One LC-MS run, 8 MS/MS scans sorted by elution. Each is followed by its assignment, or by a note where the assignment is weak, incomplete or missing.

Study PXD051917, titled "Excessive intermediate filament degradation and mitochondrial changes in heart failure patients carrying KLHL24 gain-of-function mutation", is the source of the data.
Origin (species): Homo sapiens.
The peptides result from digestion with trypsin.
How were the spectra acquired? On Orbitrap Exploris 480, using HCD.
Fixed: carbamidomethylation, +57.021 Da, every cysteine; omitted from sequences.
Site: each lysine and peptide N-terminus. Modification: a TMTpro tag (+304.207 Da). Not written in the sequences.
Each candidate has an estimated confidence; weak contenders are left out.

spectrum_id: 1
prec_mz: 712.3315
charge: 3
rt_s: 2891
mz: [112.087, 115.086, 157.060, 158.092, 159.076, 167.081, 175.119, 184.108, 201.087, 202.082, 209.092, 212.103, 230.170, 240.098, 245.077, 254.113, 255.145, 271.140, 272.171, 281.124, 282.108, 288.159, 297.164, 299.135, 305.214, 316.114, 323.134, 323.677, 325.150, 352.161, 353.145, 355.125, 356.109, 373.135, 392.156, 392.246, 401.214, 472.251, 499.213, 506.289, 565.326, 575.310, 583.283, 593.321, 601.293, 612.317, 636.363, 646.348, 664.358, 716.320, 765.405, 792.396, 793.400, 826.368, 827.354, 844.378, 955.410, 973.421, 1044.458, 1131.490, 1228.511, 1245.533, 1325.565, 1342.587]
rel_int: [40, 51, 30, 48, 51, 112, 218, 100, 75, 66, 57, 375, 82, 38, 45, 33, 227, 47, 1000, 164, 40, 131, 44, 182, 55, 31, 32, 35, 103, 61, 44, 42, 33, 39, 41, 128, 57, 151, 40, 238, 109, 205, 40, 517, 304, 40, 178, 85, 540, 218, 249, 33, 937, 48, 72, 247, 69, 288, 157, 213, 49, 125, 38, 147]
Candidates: {"SNSAEPNSAEQDEAEPR": "99%"}
Fragment matches: 112.087 [imm R-NH3]; 158.092 [y1-NH3]; 159.076 [SA internal]; 175.119 [y1]; 184.108 [PN-CO internal]; 201.087 [AE internal]; 202.082 [NS internal]; 212.103 [PN internal]; 245.077 [DE internal]; 255.145 [y2-NH3]; 272.171 [y2]; 281.124 [PNS-H2O internal]; 299.135 [PNS internal]; 305.214 [whole tag]; 316.114 [DEA internal]; 355.125 [EQD-H2O internal]; 373.135 [EQD internal]; 392.246 [b1]; 401.214 [y3]; 472.251 [y4]; 499.213 [PNSAE internal]; 506.289 [b2]; 565.326 [a3]; 575.310 [b3-H2O]; 583.283 [y5-H2O]; 593.321 [b3]; 601.293 [y5]; 636.363 [a4]; 646.348 [b4-H2O]; 664.358 [b4]; 716.320 [y6]; 765.405 [a5]; 793.400 [b5]; 826.368 [y7-H2O]; 827.354 [y7-NH3]; 844.378 [y7]; 955.410 [y8-H2O]; 973.421 [y8]; 1044.458 [y9]; 1131.490 [y10]; 1228.511 [y11-NH3]; 1245.533 [y11]; 1325.565 [y12-NH3]; 1342.587 [y12]

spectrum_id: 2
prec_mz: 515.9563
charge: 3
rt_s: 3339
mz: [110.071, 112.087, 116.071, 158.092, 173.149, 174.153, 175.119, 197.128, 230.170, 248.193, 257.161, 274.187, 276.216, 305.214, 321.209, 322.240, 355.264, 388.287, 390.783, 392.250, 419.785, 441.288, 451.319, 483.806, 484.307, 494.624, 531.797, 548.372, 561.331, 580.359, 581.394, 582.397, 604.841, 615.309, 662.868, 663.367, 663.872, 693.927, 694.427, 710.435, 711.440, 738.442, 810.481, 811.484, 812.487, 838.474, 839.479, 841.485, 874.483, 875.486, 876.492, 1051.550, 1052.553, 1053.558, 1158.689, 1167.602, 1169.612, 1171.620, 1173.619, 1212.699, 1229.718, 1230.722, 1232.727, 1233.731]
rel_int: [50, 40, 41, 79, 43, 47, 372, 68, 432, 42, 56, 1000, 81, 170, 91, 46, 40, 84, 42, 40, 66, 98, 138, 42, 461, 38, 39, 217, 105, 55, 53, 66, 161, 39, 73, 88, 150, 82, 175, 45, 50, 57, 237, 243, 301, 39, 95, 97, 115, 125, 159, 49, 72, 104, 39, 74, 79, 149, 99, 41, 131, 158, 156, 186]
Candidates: {"KEM[Oxidation]SGDVR": "90%"}
Fragment matches: 112.087 [imm R-NH3]; 158.092 [y1-NH3]; 175.119 [y1]; 257.161 [y2-NH3]; 274.187 [y2]; 305.214 [whole tag]; 494.624 [precursor-CH4SO+++]

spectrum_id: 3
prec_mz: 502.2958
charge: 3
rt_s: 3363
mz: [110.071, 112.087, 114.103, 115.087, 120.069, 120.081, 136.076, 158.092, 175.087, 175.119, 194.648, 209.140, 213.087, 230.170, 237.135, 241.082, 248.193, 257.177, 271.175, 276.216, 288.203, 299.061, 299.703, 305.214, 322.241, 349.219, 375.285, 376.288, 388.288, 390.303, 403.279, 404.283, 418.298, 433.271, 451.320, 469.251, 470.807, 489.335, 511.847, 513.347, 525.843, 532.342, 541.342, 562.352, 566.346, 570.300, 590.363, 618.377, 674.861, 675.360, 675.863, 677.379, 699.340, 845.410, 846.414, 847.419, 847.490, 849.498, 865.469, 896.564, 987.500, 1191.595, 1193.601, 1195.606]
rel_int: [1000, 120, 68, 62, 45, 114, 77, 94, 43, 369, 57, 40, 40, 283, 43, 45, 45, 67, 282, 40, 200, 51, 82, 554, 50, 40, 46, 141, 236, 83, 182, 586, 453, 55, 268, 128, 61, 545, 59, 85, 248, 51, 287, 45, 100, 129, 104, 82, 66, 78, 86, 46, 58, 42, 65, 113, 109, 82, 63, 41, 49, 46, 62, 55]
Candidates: {"VHVGNQDK": "99%"}
Fragment matches: 110.071 [imm H]; 271.175 [b2++]; 305.214 [whole tag]; 349.219 [b4++]; 376.288 [a1]; 404.283 [b1]; 451.320 [y1]; 513.347 [a2]; 541.342 [b2]; 566.346 [y2]; 677.379 [y3-NH3]; 865.469 [y5]

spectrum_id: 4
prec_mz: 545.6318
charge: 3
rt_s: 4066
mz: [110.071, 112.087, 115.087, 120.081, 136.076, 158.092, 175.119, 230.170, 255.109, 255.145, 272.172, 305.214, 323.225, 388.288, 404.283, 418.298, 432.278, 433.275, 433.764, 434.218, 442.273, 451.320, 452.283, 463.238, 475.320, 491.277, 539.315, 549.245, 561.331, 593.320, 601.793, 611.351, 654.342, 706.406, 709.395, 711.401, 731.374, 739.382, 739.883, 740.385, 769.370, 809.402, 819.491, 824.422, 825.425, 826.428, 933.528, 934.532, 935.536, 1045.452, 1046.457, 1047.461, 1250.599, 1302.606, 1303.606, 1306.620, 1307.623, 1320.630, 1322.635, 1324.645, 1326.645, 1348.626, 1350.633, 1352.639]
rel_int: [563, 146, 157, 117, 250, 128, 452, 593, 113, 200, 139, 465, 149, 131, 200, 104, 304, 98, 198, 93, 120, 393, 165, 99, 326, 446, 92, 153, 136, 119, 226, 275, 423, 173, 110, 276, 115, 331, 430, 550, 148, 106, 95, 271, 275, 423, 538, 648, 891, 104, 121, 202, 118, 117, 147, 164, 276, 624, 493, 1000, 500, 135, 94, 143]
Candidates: {"FSDDRVCK": "90%"}
Fragment matches: 112.087 [imm R-NH3]; 120.081 [imm F]; 305.214 [whole tag]; 433.764 [y4++]; 451.320 [y1]; 452.283 [b1]; 463.238 [b5++]; 491.277 [y5++]; 539.315 [b2]; 611.351 [y2]; 654.342 [b3]; 769.370 [b4]

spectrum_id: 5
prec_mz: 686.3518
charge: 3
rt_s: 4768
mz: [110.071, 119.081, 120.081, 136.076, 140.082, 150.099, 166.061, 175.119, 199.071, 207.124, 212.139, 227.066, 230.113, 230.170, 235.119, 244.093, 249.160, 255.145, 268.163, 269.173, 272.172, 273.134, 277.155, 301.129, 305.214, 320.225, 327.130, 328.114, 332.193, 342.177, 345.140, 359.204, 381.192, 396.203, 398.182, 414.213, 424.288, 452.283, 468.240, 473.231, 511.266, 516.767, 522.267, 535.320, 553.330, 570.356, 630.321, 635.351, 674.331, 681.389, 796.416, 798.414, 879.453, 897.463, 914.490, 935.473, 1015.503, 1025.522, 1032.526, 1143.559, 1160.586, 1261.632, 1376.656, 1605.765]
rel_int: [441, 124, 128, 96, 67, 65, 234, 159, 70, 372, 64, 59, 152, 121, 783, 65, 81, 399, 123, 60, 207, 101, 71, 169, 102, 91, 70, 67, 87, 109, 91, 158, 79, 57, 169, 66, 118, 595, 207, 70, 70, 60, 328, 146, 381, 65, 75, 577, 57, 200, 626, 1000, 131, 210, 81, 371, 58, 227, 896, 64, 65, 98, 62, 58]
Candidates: {"FTQDTQPHYIYSPR": "99%"}
Fragment matches: 110.071 [imm H]; 120.081 [imm F]; 136.076 [imm Y]; 175.119 [y1]; 207.124 [PH-CO internal]; 230.113 [TQ internal]; 235.119 [PH internal]; 244.093 [QD internal]; 249.160 [YI-CO internal]; 255.145 [y2-NH3]; 272.172 [y2]; 273.134 [HY-CO internal]; 277.155 [YI internal]; 301.129 [HY internal]; 305.214 [whole tag]; 327.130 [TQD-H2O internal]; 342.177 [y3-NH3]; 345.140 [TQD internal]; 359.204 [y3]; 398.182 [PHY internal]; 414.213 [HYI internal]; 424.288 [a1]; 452.283 [b1]; 468.240 [y7++]; 511.266 [PHYI internal]; 516.767 [y8++]; 522.267 [y4]; 535.320 [b2-H2O]; 553.330 [b2]; 630.321 [b8++]; 635.351 [y5]; 674.331 [PHYIY internal]; 681.389 [b3]; 796.416 [b4]; 798.414 [y6]; 879.453 [b5-H2O]; 897.463 [b5]; 935.473 [y7]; 1015.503 [y8-NH3]; 1025.522 [b6]; 1032.526 [y8]; 1143.559 [y9-NH3]; 1160.586 [y9]; 1261.632 [y10]; 1376.656 [y11]; 1605.765 [y13]

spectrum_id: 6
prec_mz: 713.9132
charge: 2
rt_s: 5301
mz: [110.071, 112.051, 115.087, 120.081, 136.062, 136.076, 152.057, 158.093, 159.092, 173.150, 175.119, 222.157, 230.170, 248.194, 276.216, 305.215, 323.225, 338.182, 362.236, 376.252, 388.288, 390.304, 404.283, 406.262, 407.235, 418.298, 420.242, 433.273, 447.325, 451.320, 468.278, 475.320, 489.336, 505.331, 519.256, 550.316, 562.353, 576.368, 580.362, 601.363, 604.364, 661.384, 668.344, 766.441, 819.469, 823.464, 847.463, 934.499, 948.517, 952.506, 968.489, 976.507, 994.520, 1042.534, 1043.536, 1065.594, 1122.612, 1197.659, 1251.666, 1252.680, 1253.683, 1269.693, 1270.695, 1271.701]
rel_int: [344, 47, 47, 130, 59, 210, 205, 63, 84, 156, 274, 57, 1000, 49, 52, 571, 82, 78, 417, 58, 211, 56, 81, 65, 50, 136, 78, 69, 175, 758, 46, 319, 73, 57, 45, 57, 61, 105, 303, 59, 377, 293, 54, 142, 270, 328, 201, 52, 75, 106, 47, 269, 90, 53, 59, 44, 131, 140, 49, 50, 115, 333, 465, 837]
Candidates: {"GLEGWEK": "99%"}
Fragment matches: 159.092 [imm W]; 305.215 [whole tag]; 362.236 [b1]; 447.325 [a2]; 451.320 [y1]; 475.320 [b2]; 562.353 [y2-H2O]; 576.368 [a3]; 580.362 [y2]; 604.364 [b3]; 661.384 [b4]; 766.441 [y3]; 819.469 [a5]; 823.464 [y4]; 847.463 [b5]; 934.499 [y5-H2O]; 948.517 [a6]; 952.506 [y5]; 976.507 [b6]; 1065.594 [y6]

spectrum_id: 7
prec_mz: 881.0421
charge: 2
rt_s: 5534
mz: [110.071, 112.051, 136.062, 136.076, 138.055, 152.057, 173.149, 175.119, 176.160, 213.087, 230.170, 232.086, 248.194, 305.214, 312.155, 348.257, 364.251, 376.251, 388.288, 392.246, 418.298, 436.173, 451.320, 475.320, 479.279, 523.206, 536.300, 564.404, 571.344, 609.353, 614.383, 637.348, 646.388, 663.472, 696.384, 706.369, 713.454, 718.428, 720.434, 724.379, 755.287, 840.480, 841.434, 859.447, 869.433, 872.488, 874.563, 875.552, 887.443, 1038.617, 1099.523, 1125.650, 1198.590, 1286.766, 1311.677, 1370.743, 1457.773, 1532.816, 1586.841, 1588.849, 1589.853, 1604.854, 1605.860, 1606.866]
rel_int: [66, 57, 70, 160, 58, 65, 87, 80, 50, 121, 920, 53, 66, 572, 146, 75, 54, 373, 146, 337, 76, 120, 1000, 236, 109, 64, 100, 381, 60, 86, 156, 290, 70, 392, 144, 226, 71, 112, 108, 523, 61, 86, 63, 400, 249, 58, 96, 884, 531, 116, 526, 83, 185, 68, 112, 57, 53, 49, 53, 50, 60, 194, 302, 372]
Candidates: {"AVPVESPVQKV": "55%", "something unlisted": "45%"}
Fragment matches: 305.214 [whole tag]; 348.257 [a1]; 376.251 [b1]; 475.320 [b2]; 874.563 [y5]; 1286.766 [y9]
Probably co-isolated: SSGTSYPDVLK [z=2] - 451.320 [y1]; 479.279 [b2]; 536.300 [b3]; 564.404 [y2]; 637.348 [b4]; 663.472 [y3]; 724.379 [b5]; 875.552 [y5]; 887.443 [b6]; 1038.617 [y6]; 1099.523 [b8]; 1125.650 [y7]; 1198.590 [b9]; 1311.677 [b10]; 1370.743 [y10]

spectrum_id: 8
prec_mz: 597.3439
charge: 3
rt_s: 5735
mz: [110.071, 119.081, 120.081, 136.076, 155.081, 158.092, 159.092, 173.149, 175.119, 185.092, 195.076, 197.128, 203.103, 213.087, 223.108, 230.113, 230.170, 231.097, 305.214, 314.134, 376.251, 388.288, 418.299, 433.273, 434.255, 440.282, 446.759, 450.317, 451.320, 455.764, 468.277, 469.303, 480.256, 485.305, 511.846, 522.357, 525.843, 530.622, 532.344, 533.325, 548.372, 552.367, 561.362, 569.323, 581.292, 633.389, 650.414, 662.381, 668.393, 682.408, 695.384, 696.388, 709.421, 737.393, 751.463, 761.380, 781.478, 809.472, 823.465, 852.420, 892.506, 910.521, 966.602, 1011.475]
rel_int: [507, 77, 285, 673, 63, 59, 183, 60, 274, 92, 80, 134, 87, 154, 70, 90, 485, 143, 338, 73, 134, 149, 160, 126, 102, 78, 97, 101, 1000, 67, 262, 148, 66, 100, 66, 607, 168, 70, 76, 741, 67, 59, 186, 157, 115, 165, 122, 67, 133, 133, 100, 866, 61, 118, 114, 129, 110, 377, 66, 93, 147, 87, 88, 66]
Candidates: {"LDYLTETQAK": "99%"}
Fragment matches: 136.076 [imm Y]; 203.103 [TE-CO internal]; 213.087 [TE-H2O internal]; 230.113 [TQ internal]; 231.097 [TE internal]; 305.214 [whole tag]; 418.299 [b1]; 451.320 [y1]; 522.357 [y2]; 533.325 [b2]; 633.389 [y3-NH3]; 650.414 [y3]; 668.393 [a3]; 696.388 [b3]; 751.463 [y4]; 809.472 [b4]; 892.506 [b5-H2O]; 910.521 [b5]
Probably co-isolated: YTLVSYGTGELER [z=3] - 175.119 [y1]; 569.323 [b2]; 682.408 [b3]; 761.380 [y7]; 781.478 [b4]; 1011.475 [y9]